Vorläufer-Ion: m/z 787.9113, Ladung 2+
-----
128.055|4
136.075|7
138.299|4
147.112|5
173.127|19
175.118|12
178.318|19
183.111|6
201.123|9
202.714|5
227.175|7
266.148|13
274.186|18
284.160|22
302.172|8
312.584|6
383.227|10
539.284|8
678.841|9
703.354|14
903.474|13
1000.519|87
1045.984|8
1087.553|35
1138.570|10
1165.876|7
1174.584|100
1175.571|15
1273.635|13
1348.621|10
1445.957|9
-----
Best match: LSTVSSPSLWQDVR (confidence 99%)
Chemical formula: C69H111N19O23 | Bonds covered: 9 of 13 | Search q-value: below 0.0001 | Protein match: Ubiquitin-like domain-containing protein (FGENESH: predicted gene_18.84, A0A0K3CS56) | Residues: 212-225 | Protein's organism: Rhodotorula toruloides | Order taken from the database: L1-S2, S8-L9, W10-D12
Fragment ions: 175.118 [y1 +R], 274.186 [y2 +V], 703.354 [y5 +WQD], 903.474 [y7 +SL], 1000.519 [y8 +P], 1087.553 [y9 +S], 1174.584 [y10 +S], 1273.635 [y11 +V], 201.123 [b2 +LS], 302.172 [b3 +T], 678.841 [y12-H2O++], 183.111 [b2-H2O], 284.160 [b3-H2O], 383.227 [b4-H2O], 173.127 [a2]

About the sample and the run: The study's record names Yarrowia lipolytica and Rhodotorula toruloides. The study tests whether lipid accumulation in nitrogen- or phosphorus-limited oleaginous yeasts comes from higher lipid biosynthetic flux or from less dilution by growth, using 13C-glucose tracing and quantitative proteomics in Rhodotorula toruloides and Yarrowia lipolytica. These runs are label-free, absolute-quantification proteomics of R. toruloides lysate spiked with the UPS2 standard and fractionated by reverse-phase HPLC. The sample: strain: IFO0880; material: cells; method: label-free data-dependent acquisition, Orbitrap Fusion Lumos. The protein sample was treated with trypsin for digestion. Ion dissociation was performed by HCD.